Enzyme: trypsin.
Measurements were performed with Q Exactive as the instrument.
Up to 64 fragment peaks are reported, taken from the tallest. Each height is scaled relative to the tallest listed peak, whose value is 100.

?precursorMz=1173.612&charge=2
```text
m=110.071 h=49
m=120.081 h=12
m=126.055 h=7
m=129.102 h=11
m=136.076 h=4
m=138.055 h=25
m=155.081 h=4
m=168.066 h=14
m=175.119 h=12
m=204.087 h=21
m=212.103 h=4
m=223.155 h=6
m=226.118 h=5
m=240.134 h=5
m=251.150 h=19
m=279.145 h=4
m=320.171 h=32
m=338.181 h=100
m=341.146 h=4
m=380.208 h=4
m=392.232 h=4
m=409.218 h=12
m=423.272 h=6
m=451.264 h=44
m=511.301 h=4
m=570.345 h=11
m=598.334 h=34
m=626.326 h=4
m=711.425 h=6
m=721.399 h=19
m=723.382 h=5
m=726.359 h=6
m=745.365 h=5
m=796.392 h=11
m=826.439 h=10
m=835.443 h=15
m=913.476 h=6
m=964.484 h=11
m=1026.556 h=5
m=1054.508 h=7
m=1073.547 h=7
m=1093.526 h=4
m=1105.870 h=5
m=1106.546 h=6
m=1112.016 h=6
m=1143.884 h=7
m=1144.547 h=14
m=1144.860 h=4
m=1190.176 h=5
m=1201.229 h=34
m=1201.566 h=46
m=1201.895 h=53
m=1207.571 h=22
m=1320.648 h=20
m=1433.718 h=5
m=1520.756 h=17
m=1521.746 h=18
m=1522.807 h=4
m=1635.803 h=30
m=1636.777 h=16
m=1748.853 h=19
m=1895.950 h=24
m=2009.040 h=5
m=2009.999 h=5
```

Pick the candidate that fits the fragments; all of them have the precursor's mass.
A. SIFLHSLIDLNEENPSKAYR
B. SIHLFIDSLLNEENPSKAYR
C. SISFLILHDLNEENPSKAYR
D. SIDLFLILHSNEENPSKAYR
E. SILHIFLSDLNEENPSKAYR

B.

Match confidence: secure, 99%
Peak assignments: 110.07 is imm(H), 120.08 is imm(F), 136.08 is imm(Y), 175.12 is y1, 212.10 is int. NP, 223.16 is int. IH-CO, 251.15 is int. IH, 320.17 is b3-H2O, 338.18 is b3, 341.15 is int. ENP, 409.22 is y3, 423.27 is a4, 451.26 is b4, 511.30 is int. IHLF, 598.33 is b5, 711.43 is b6, 721.40 is y6, 826.44 is b7, 835.44 is y7, 913.48 is b8, 964.48 is y8, 1026.56 is b9, 1073.55 is y18++, 1093.53 is y9, 1207.57 is y10, 1320.65 is y11, 1433.72 is y12, 1520.76 is y13, 1635.80 is y14, 1748.85 is y15, 1895.95 is y16, 2009.04 is b18